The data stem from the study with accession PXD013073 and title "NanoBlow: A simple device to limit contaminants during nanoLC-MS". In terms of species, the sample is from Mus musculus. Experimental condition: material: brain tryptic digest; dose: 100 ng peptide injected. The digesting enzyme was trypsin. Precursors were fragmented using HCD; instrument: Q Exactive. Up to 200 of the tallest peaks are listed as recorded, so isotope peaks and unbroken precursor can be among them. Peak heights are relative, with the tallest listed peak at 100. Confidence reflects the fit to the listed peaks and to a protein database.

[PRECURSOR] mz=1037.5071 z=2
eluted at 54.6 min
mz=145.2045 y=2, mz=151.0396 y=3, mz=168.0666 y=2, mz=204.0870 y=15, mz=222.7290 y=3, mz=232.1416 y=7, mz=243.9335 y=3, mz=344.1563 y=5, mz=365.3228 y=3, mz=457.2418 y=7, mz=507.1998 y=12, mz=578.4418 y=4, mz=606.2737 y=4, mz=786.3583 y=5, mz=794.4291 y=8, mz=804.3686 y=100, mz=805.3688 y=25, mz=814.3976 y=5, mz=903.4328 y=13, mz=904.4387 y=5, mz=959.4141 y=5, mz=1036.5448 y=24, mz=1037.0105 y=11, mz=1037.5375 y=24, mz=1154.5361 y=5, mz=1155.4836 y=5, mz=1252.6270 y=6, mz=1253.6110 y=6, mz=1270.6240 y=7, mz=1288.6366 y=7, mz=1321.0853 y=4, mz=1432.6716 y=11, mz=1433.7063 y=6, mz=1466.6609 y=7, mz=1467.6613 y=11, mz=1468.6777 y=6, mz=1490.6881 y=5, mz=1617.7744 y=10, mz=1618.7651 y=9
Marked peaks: 232.1416: y2 +GR, 507.1998: y4 +C[Carbamidomethyl]N[Deamidated], 606.2737: y5 +V, 804.3686: y7 +PT, 903.4328: y8 +V, 1288.6366: y12, 1432.6716: y14 +GS, 1617.7744: y16 +GQ, 344.1563: b4, 457.2418: b5 +L, 1270.6240: b14, 786.3583: y7-H2O, 1154.5361: b13-NH3, 1252.6270: b14-H2O, 1253.6110: b14-NH3, 805.3688: y7 isotope, 904.4387: y8 isotope, 1618.7651: y16 isotope
Sequence: ASANLGQGSGSQLVPTVC[Carbamidomethyl]N[Deamidated]GR (0.90)
Modifications: carbamidomethylation on C18 and deamidation on N19
Formula: C83H140N28O32S
Calculated mass: 2072.9909 Da
Precursor error: +4.2 ppm
Explained intensity: 60%
Cleavages seen: 9 of 20
Protein match: Metabotropic glutamate receptor 2 (Grm2, Q14BI2)
Location: 842-862
Species: Mus musculus
Residues whose order the peaks leave open: A1-N4, G6-Q7, G8-S9, G10-L13, P15-T16, C18-N19, G20-R21